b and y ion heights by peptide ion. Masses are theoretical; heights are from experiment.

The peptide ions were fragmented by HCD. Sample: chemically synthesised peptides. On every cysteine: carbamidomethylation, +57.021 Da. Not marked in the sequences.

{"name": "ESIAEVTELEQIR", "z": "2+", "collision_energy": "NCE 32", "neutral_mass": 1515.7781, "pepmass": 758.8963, "productMz": [175.119,217.082,288.203,330.166,401.203,416.262,530.246,545.304,629.314,658.388,787.431,888.479,987.547,1101.531,1116.589,1187.627,1300.711], "intensity": [14,16,15,16,11,13,8,18,1,28,26,100,66,1,54,59,4], "ion": ["y1","b2","y2","b3","b4","y3","b5","y4","b6","y5","y6","y7","y8","b10","y9","y10","y11"]}

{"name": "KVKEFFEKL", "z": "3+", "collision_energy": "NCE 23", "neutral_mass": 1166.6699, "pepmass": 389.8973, "productMz": [132.102,228.171,243.158,260.197,268.658,316.692,342.192,356.266,389.239,390.226,454.747,470.761,485.308,518.795,520.295,536.308,632.377,683.376,812.419,908.488], "intensity": [12,4,1,8,4,4,3,1,10,100,2,9,1,5,29,11,1,3,4,3], "ion": ["y1","b2","b4²⁺","y2","y4²⁺","b5²⁺","y5²⁺","b3","y3","b6²⁺","b7²⁺","y7²⁺","b4","b8²⁺","y8²⁺","y4","b5","y5","y6","b7"]}

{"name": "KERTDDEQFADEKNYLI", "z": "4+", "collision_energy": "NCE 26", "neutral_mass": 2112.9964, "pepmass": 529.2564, "productMz": [132.102,245.186,258.145,315.664,334.821,373.177,407.523,414.246,437.699,501.728,531.578,556.785,569.592,575.262,610.781,623.947,630.321,661.641,668.294,732.815,745.348,779.430,796.863,853.884,874.390,894.457,935.416,1002.449], "intensity": [98,7,2,3,2,9,3,6,6,71,7,6,28,66,26,100,4,15,22,21,4,3,36,22,3,14,33,4], "ion": ["y1","y2","b2","b5²⁺","b8³⁺","b6²⁺","b10³⁺","b3","b7²⁺","b8²⁺","b13³⁺","y9²⁺","b14³⁺","b9²⁺","b10²⁺","b15³⁺","b5","b16³⁺","b11²⁺","b12²⁺","b6","y6","b13²⁺","b14²⁺","b7","y7","b15²⁺","b8"]}

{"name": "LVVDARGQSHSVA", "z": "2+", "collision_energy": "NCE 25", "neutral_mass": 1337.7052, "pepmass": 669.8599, "productMz": [213.160,276.155,312.228,413.214,427.255,456.736,500.246,514.249,532.286,563.784,575.802,613.318,625.336,839.473,912.465,926.505,1027.492,1063.564,1126.560], "intensity": [14,3,3,6,6,12,14,5,40,25,100,6,80,8,9,10,6,7,11], "ion": ["b2","y3","b3","y4","b4","y9²⁺","y5","y10²⁺","b10²⁺","y11²⁺","b11²⁺","y12²⁺","b12²⁺","b8","y9","b9","y10","b10","y11"]}

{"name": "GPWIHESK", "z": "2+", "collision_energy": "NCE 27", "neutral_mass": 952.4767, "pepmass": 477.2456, "productMz": [147.113,155.081,234.145,341.161,363.187,400.208,448.735,454.245,500.246,591.304,613.330,720.346,799.410,807.378], "intensity": [15,67,48,69,29,23,65,10,99,14,87,24,100,9], "ion": ["y1","b2","y2","b3","y3","y6²⁺","y7²⁺","b4","y4","b5","y5","b6","y6","b7"]}

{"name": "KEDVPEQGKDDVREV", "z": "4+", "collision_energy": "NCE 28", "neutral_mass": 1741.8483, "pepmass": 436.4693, "productMz": [118.086,258.145,285.150,349.181,349.671,373.172,403.230,424.546,430.727,459.238,472.240,502.298,506.259,523.267,542.597,569.293,587.789,617.325,621.286,636.315,698.336,732.352,860.447,917.469], "intensity": [8,10,5,2,2,26,11,71,4,31,100,22,2,36,3,9,28,7,2,33,5,12,1,4], "ion": ["y1","b2","b5²⁺","y9³⁺","b6²⁺","b3","y3","y11³⁺","y7²⁺","y8²⁺","b4","y4","b9²⁺","y9²⁺","b14³⁺","b5","y10²⁺","y5","b11²⁺","y11²⁺","b6","y6","y7","y8"]}

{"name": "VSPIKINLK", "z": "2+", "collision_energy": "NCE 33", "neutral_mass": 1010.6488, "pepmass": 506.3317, "productMz": [147.113,187.108,260.197,308.213,364.755,374.240,413.281,456.797,487.324,615.419,728.503,825.556,912.588], "intensity": [12,14,4,1,3,7,100,41,15,38,19,34,5], "ion": ["y1","b2","y2","y5²⁺","y6²⁺","y3","y7²⁺","y8²⁺","y4","y5","y6","y7","y8"]}

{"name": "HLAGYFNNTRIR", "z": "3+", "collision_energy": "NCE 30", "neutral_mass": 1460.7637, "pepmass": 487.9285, "productMz": [175.119,251.150,288.203,322.187,460.757,542.272,570.799,606.318,662.860], "intensity": [6,21,2,1,2,4,13,100,55], "ion": ["y1","b2","y2","b3","y7²⁺","b5","y9²⁺","y10²⁺","y11²⁺"]}

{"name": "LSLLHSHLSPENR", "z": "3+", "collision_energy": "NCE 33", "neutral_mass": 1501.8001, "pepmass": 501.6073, "productMz": [175.119,201.123,258.132,289.162,301.648,314.207,394.724,418.204,426.720,451.266,470.236,494.782,515.257,538.765,564.350,595.307,602.289,651.382,651.849,695.365,715.373,788.441,852.432,939.464,1076.523], "intensity": [15,43,22,36,4,5,18,7,11,18,16,7,85,69,2,45,79,3,39,100,35,16,31,40,7], "ion": ["y1","b2","y4²⁺","y2","y5²⁺","b3","b7²⁺","y3","y7²⁺","b8²⁺","y8²⁺","b9²⁺","y4","y9²⁺","b5","y10²⁺","y5","b6","y11²⁺","y12²⁺","y6","b7","y7","y8","y9"]}

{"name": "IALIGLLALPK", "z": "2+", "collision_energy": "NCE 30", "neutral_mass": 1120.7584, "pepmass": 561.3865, "productMz": [147.113,185.128,244.166,298.213,356.242,357.250,411.297,412.784,428.287,468.318,469.326,541.371,581.402,654.455,694.486,711.476,765.523,824.560,937.644,1008.682], "intensity": [3,61,34,66,2,10,5,3,8,22,8,10,12,9,4,100,4,43,23,8], "ion": ["y1","b2","y2","b3","y7²⁺","y3","b4","y8²⁺","y4","b5","y9²⁺","y5","b6","y6","b7","y7","b8","y8","y9","y10"]}